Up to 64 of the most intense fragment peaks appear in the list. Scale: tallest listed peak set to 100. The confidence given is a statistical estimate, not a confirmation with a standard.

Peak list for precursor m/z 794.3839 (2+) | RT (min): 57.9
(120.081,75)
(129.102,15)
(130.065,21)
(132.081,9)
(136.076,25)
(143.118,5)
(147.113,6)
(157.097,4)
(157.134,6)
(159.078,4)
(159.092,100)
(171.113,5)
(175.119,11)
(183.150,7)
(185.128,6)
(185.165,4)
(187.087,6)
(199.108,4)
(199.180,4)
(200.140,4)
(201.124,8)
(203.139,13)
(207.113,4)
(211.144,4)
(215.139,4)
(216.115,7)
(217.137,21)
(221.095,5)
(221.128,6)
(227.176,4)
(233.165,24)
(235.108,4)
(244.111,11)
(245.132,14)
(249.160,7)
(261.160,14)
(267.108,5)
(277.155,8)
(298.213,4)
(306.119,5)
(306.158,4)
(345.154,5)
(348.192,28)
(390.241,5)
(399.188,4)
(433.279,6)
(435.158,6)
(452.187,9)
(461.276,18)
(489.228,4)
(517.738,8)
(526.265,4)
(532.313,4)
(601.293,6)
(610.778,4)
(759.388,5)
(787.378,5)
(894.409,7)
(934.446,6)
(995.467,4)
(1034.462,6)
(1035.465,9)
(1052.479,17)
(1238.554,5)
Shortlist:
- QGHEPPTFTGWFLA (0.85)
Precursor error: +0.9 ppm | Explained intensity: 50% | Backbone bonds with an ion: 6 of 13 | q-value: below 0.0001 | Protein: Villin-1 (Vil1, Q62468) | Position in protein: 700-713 | Taxon: Mus musculus | Cleavage: one end was not made by the enzyme | Order not fixed by the main ion series: Q1-E4, P5-F8, L13-A14
Annotated peaks: 120.081 imm F | 159.078 int. TG | 159.092 imm W | 171.113 int. PT-CO | 185.128 y2-H2O | 199.108 int. PT | 203.139 y2 | 233.165 int. FL-CO | 261.160 int. FL | 267.108 int. HE | 306.119 b3-NH3 | 345.154 int. TGW | 435.158 b4-NH3 | 452.187 b4 | 489.228 b9-H2O++ | 517.738 b10-H2O++ | 601.293 int. PPTFTG | 610.778 b11-H2O++ | 894.409 b8 | 995.467 b9 | 1034.462 b10-H2O | 1052.479 b10 | 1238.554 b11

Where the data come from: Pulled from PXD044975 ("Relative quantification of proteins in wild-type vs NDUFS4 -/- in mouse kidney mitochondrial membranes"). Source organism: Mus musculus. The sample: material: kidney mitochondrial membranes; genotype: wild type; health: healthy; time: age 4-5 weeks. The proteins had been digested by trypsin. Recorded with HCD fragmentation (instrument: Q Exactive HF).